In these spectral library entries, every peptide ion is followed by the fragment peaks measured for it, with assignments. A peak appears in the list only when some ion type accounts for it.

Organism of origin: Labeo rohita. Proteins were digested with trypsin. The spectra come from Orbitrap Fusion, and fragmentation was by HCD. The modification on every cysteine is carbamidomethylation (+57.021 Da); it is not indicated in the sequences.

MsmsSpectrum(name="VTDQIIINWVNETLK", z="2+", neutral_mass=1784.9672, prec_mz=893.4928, peak_list=[
    (101.070,152,"immonium Q"),
    (147.112,175,"y1+"),
    (173.127,204,"a2+"),
    (201.122,480,"b2+"),
    (244.091,589,"int. DQ"),
    (298.137,309,"b3-H2O+"),
    (327.128,180,"int. TDQ-H2O"),
    (345.138,572,"int. TDQ"),
    (357.173,243,"int. DQI"),
    (444.205,730,"b4+"),
    (458.222,407,"int. TDQI"),
    (529.295,226,"a5+"),
    (557.289,497,"b5+"),
    (604.326,388,"y5+"),
    (703.394,371,"y6+"),
    (889.464,379,"y7+"),
    (1003.510,824,"y8+"),
    (1116.594,1000,"y9+"),
    (1229.678,954,"y10+"),
    (1230.681,997,"y10+ isotope"),
    (1342.763,255,"y11+"),
    (1343.759,313,"y11+ isotope")
])
Assignment confidence: 99%

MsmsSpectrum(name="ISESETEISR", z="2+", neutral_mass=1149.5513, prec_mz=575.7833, peak_list=[
    (102.054,100,"immonium E"),
    (173.127,255,"a2+"),
    (175.118,93,"y1+"),
    (183.111,111,"b2-H2O+"),
    (189.085,95,"int. SE-CO"),
    (199.070,91,"int. SE-H2O"),
    (201.121,212,"b2+"),
    (217.080,127,"int. SE"),
    (262.149,127,"y2+"),
    (286.102,37,"int. SES-H2O"),
    (304.114,30,"int. SES"),
    (312.153,71,"b3-H2O+"),
    (375.231,78,"y3+"),
    (504.273,111,"y4+"),
    (510.227,35,"y9-H2O++"),
    (605.321,268,"y5+"),
    (716.350,28,"y6-H2O+"),
    (734.361,192,"y6+"),
    (803.376,43,"y7-H2O+"),
    (821.393,609,"y7+"),
    (932.426,88,"y8-H2O+"),
    (950.434,540,"y8+"),
    (1019.457,122,"y9-H2O+"),
    (1037.465,1000,"y9+")
])
Assignment confidence: 99%

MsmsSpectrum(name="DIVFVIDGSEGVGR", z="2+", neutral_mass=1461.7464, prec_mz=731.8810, peak_list=[
    (120.080,252,"immonium F"),
    (175.117,144,"y1+"),
    (201.122,650,"a2+"),
    (219.147,199,"int. VF-CO"),
    (229.117,707,"b2+"),
    (232.139,137,"y2+"),
    (247.143,175,"int. VF"),
    (328.184,913,"b3+"),
    (388.230,149,"y4+"),
    (475.252,402,"b4+"),
    (574.321,178,"b5+"),
    (661.323,507,"y7+"),
    (776.347,766,"y8+"),
    (889.430,1000,"y9+"),
    (988.497,629,"y10+"),
    (1135.563,631,"y11+"),
    (1234.646,104,"y12+")
])
Assignment confidence: 99%

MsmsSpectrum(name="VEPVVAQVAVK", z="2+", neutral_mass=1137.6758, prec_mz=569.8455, peak_list=[
    (102.054,155,"immonium E"),
    (129.101,625,"y1-H2O+"),
    (130.085,218,"y1-NH3+"),
    (147.112,366,"y1+"),
    (201.122,569,"a2+"),
    (229.117,331,"b2+"),
    (296.196,118,"int. PVV"),
    (455.788,881,"y9++"),
    (615.378,419,"y6+"),
    (714.445,1000,"y7+"),
    (813.510,159,"y8+"),
    (910.565,551,"y9+")
])
Assignment confidence: 99%